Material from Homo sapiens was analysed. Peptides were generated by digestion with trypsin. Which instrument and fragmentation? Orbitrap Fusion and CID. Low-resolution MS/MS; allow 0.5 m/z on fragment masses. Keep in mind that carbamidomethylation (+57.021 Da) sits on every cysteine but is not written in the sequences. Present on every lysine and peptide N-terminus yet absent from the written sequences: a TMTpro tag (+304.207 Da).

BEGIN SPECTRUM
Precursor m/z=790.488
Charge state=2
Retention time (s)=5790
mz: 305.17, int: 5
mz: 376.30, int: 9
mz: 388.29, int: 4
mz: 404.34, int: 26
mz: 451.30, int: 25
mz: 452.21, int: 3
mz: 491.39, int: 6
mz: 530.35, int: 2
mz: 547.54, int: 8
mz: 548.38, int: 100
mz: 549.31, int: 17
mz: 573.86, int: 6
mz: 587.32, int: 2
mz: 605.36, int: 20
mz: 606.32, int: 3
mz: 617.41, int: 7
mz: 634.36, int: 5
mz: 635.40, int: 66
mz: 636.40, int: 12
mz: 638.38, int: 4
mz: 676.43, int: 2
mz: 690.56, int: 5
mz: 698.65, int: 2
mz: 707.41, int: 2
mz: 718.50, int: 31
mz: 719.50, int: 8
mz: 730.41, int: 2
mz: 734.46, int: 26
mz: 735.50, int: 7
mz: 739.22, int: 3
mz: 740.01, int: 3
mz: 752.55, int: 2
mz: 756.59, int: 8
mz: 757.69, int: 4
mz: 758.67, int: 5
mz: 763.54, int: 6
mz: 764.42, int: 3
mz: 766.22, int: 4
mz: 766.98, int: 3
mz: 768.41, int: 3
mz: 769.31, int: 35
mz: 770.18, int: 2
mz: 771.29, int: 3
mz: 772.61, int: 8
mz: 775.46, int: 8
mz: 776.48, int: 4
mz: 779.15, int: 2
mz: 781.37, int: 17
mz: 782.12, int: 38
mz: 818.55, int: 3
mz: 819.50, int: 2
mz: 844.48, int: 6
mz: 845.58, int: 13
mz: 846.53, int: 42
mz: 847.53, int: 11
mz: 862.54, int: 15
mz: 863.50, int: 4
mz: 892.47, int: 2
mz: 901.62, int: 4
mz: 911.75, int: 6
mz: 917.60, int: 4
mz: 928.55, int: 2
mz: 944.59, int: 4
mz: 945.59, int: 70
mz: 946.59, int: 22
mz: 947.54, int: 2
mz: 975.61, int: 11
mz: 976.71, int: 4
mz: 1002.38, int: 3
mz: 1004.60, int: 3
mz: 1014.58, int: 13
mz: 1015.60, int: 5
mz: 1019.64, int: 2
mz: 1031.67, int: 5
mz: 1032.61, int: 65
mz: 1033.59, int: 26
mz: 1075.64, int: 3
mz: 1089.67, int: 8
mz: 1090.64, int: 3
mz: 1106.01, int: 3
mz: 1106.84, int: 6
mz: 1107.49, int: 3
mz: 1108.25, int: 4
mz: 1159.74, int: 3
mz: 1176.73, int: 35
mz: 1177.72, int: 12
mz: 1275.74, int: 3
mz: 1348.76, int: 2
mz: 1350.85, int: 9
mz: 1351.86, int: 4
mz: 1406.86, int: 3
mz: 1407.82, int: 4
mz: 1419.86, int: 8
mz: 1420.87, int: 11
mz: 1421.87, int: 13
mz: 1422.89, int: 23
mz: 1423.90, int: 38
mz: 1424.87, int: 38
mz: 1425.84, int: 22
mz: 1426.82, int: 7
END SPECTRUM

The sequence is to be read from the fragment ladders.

The 2+ precursor ion, m/z 790.488, has neutral mass 1578.961 Da.

Stepping through the y ions from the C-terminus, beginning from water plus a proton (19.018):
y1 451.30: +432.28 = K(+304.21)
y2 548.38: +97.08 = P
y3 635.40: +87.02 = S
y4 734.46: +99.06 = V
y5 862.54: +128.08 = Q
y6 975.61: +113.07 = L/I
y7 1089.67: +114.06 = N
y8 1176.73: +87.06 = S
What remains between the final y ion and the whole peptide (MH+)? 403.24 = V with the terminal +304.21

b ions: N-terminus first, starting mass one proton (1.007):
b1 404.34: +403.33 = V with the terminal +304.21
b2 491.39: +87.05 = S
b3 605.36: +113.97 = N
b4 718.50: +113.14 = L/I
b5 846.53: +128.03 = Q
b6 945.59: +99.06 = V
b7 1032.61: +87.02 = S
From the final b ion to the full peptide (MH+, water subtracted): 529.35 = maybe K(+304.21) + P; order not shown

It matches VSNLQVSPK, which is 1578.959 Da by calculation. Note that the steps do not separate L from I.

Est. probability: 99%
Assignments: a1 at 376.30; b1 at 404.34; y1 at 451.30; y1 isotope at 452.21; b2 at 491.39; y2-H2O at 530.35; y2 at 548.38; y2 isotope at 549.31; b3-H2O at 587.32; b3 at 605.36; b3 isotope at 606.32; y3-H2O at 617.41; y3 at 635.40; y3 isotope at 636.40; b4 at 718.50; b4 isotope at 719.50; y4 at 734.46; y4 isotope at 735.50; precursor-H2O++ at 781.37; a5 at 818.55; y5-H2O at 844.48; y5-NH3 at 845.58; b5 at 846.53; b5 isotope at 847.53; y5 at 862.54; y5 isotope at 863.50; a6 at 917.60; b6-NH3 at 928.55; b6 at 945.59; b6 isotope at 946.59; y6 at 975.61; y6 isotope at 976.71; a7 at 1004.60; b7-H2O at 1014.58; b7 at 1032.61; b7 isotope at 1033.59; y7 at 1089.67; y7 isotope at 1090.64; y8-NH3 at 1159.74; y8 at 1176.73; y8 isotope at 1177.72